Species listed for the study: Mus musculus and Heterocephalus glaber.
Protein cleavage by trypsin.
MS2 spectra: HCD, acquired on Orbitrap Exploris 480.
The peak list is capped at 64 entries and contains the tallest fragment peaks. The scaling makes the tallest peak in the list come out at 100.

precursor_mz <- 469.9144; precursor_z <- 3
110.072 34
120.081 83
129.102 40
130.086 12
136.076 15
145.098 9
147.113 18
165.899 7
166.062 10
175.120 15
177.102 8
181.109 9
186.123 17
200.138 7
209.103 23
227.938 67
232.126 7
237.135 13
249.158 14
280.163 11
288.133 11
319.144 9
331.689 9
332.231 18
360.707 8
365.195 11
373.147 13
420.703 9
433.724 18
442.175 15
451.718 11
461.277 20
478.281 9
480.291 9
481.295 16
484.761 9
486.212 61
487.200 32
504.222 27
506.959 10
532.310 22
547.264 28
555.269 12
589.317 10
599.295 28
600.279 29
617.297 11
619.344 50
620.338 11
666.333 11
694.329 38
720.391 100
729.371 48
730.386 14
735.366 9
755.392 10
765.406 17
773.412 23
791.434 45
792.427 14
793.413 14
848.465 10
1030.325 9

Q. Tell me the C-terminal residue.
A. Residue: lysine (K).

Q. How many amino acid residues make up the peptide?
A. 14 residues long.

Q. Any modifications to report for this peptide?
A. No modification to report.

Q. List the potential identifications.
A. QGFGNIATSAEGKK
ID confidence: 99%

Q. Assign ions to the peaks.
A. y1 at 147.113, y3 at 332.231, y4 at 461.277, y5 at 532.310, y6 at 619.344, y7 at 720.391, y8 at 791.434, b5 at 504.222, y1-18 at 129.102, y1-17 at 130.086, y8-18 at 773.412, b4-17 at 373.147, b5-18 at 486.212, b5-17 at 487.200, b6-18 at 599.295, b6-17 at 600.279, GK internal at 186.123, FGN internal at 319.144, imm(F) at 120.081

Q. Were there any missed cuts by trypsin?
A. 1 altogether: after K13.